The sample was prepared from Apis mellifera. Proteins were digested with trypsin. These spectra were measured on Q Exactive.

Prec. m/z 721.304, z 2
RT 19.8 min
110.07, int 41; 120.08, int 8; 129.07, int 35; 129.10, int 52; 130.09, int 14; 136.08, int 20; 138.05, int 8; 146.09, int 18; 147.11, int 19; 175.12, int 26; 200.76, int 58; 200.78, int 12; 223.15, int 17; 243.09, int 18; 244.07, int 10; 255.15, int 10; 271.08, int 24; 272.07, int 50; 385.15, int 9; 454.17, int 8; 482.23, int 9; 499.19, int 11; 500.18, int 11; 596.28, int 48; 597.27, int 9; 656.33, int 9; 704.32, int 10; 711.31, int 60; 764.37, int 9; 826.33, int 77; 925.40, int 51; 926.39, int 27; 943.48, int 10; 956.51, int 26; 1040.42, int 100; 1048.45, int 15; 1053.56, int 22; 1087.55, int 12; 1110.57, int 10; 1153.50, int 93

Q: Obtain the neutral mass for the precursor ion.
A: The calculation (m/z − 1.00728) × 2 returns 1440.593 Da.

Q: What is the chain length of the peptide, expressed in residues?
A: Number of residues: 12.

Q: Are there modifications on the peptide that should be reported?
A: Yes. On the peptide: carbamidomethylation on C2.

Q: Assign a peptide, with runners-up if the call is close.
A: QC(+57.02)LDVDDNGYSR - 0.99

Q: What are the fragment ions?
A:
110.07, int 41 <?>; 120.08, int 8 <?>; 129.07, int 35 <?>; 129.10, int 52 <?>; 130.09, int 14 <?>; 136.08, int 20 <immonium Y>; 138.05, int 8 <?>; 146.09, int 18 <?>; 147.11, int 19 <?>; 175.12, int 26 <y1>; 200.76, int 58 <?>; 200.78, int 12 <?>; 223.15, int 17 <?>; 243.09, int 18 <?>; 244.07, int 10 <?>; 255.15, int 10 <?>; 271.08, int 24 <b2-H2O>; 272.07, int 50 <b2-NH3>; 385.15, int 9 <b3-NH3>; 454.17, int 8 <?>; 482.23, int 9 <y4>; 499.19, int 11 <b4-H2O>; 500.18, int 11 <b4-NH3>; 596.28, int 48 <y5>; 597.27, int 9 <?>; 656.33, int 9 <?>; 704.32, int 10 <?>; 711.31, int 60 <y6>; 764.37, int 9 <?>; 826.33, int 77 <y7>; 925.40, int 51 <y8>; 926.39, int 27 <?>; 943.48, int 10 <?>; 956.51, int 26 <?>; 1040.42, int 100 <y9>; 1048.45, int 15 <?>; 1053.56, int 22 <?>; 1087.55, int 12 <?>; 1110.57, int 10 <?>; 1153.50, int 93 <y10>

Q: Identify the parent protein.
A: Papilin isoform X2 (LOC413021, A0A7M7GU10), residues 86 to 97.

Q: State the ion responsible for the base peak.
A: Peak at m/z 1040.42, assigned y9: the last 9 residues (DVDDNGYSR), charge 1+.